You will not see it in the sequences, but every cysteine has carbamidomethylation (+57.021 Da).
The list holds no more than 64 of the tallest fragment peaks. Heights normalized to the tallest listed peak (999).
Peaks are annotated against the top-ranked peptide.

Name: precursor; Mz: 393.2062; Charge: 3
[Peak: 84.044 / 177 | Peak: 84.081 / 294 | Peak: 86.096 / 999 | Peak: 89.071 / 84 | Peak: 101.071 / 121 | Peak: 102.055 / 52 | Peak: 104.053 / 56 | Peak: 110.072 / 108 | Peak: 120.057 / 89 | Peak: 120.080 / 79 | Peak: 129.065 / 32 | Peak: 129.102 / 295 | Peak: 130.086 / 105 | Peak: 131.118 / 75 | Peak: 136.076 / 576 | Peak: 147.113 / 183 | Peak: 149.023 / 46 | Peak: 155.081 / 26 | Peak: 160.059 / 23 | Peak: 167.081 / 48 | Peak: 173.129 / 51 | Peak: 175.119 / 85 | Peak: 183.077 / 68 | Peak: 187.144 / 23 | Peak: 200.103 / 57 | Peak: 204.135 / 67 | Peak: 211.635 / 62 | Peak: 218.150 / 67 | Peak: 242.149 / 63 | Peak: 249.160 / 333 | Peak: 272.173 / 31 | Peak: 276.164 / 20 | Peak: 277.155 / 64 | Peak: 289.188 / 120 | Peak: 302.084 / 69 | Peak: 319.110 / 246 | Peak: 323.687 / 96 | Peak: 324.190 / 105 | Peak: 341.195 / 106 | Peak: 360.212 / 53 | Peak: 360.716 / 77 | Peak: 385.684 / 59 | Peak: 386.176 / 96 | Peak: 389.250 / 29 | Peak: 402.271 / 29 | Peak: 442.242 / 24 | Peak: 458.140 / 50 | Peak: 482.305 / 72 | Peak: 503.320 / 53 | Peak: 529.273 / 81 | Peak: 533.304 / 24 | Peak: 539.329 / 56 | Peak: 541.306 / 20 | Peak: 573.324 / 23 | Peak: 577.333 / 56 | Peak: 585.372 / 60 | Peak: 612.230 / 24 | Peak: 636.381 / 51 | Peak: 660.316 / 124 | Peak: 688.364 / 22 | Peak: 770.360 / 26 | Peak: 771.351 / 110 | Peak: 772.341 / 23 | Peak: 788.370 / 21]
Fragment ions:
147.113  y1 +K
204.135  y2 +G
341.195  y3 +H
442.242  y4 +T
529.273  y5 +S
660.316  y6 +M
788.370  y7 +Q
277.155  b2 +LY
129.102  y1-H2O
130.086  y1-NH3
770.360  y7-H2O
771.351  y7-NH3
385.684  y7-H2O^2+
386.176  y7-NH3^2+
249.160  a2
242.149  internal LQ
84.044  immonium Q-NH3
84.081  immonium K-NH3
86.096  immonium L/I
101.071  immonium Q
104.053  immonium M
110.072  immonium H
136.076  immonium Y
Proposed sequence: LYLQMSTHGK, 99%
Modified residues: none
Molecular formula: C52H84N14O15S
Monoisotopic mass: 1176.5961 Da
Share of listed intensity explained: 63%
Bonds covered: 8 of 9
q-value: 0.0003
Organism: Homo sapiens
Neutral mass: 1176.597 Da
Order not fixed by the main ion series: L1-Y2

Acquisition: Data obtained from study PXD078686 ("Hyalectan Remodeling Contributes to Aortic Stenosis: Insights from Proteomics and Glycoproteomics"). The sample under study is from Homo sapiens. Experimental condition: material: aortic valve leaflet; extract: 4 M guanidine hydrochloride extract (core matrisome), deglycosylated. The proteins underwent trypsin digestion. Instrument used: Q Exactive HF. Fragmentation used: HCD.